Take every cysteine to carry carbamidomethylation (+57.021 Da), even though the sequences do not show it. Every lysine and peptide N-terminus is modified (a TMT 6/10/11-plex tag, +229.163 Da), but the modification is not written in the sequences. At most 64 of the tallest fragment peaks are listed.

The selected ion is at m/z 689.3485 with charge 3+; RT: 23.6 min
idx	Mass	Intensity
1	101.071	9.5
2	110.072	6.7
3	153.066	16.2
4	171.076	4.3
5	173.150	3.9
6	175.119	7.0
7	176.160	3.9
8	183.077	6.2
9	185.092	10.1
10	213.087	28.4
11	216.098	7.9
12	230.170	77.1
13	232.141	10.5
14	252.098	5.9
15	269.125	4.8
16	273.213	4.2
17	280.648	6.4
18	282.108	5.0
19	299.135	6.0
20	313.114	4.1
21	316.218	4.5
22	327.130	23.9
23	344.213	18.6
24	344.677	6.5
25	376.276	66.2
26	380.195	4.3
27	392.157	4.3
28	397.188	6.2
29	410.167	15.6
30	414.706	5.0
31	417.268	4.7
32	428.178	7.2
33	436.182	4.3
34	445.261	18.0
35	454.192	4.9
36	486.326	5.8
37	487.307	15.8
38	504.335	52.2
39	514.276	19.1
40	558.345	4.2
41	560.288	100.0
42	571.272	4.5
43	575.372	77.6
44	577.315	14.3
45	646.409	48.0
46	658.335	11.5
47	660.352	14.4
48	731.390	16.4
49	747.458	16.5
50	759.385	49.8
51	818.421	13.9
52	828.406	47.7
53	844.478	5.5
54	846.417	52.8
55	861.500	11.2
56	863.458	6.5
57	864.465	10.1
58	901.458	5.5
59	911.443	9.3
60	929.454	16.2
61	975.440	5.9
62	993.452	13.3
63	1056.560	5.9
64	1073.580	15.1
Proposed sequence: NTDQASM[Oxidation]PDNTAAQK [near certain, 99%]
Theoretical neutral mass: 2065.0152 Da; Precursor error: +4.1 ppm; Backbone bonds with an ion: 12 of 14; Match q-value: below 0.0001; Observed mass: 2065.024 Da; Order not shown by the fragments: Q4-A5, P8-D9
Interpreted peaks: immonium Q 101.07; internal PD-CO 185.09; internal PD 213.09; internal NT 216.10; tag ion 230.17; a1 316.22; internal PDN 327.13; b1 344.21; y1 376.28; a2 417.27; internal PDNT 428.18; b2 445.26; y2-H2O 486.33; y2-NH3 487.31; y2 504.34; y3-NH3 558.35; b3 560.29; y3 575.37; y4 646.41; a5 731.39; y5 747.46; b5 759.39; a6 818.42; b6-H2O 828.41; y6-NH3 844.48; b6 846.42; y6 861.50; b7-CH4SO 929.45; b7-H2O 975.44; b7 993.45; y8-NH3 1056.56; y8 1073.58

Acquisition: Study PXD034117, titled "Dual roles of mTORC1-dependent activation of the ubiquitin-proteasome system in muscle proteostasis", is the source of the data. The sample comes from Mus musculus. Sample details: material: skeletal muscle. Digestion enzyme: trypsin. Source instrument: Q Exactive HF.